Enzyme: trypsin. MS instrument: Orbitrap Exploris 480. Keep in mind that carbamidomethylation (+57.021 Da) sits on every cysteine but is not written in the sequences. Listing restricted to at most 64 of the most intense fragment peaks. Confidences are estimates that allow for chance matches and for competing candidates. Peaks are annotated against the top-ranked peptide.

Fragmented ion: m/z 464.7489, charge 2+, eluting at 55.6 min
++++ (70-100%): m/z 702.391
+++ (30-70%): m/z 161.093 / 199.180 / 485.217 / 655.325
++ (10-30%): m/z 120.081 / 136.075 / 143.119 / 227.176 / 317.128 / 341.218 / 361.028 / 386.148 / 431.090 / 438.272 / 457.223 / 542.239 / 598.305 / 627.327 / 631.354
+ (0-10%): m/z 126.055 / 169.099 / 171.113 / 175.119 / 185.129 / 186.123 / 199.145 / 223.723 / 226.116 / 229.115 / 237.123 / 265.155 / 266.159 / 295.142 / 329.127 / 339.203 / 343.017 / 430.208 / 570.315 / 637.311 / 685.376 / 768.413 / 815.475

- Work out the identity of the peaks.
  y2 +AA 161.093, b2 +PA 169.099, b3 +C 329.127, b4 +G 386.148, b5 +V 485.217, b6 +I 598.305, b7 +G 655.325, b8 +I 768.413, b7-H2O 637.311, a5 457.223, a7 627.327, int(CGV) 317.128

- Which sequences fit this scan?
  PACGVIGIAA (very high)

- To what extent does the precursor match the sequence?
  A theoretical m/z of 464.7497 puts the error at -1.7 ppm.

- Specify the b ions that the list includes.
  b2, b3, b4, b5, b6, b7 and b8.

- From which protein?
  Superoxide dismutase [Cu-Zn] (sodC, Q877B5, Aspergillus oryzae), residues 145 to 154.

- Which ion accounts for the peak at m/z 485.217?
  The identity of the m/z 485.217 peak is b5: the first 5 residues (PACGV), charge 1+.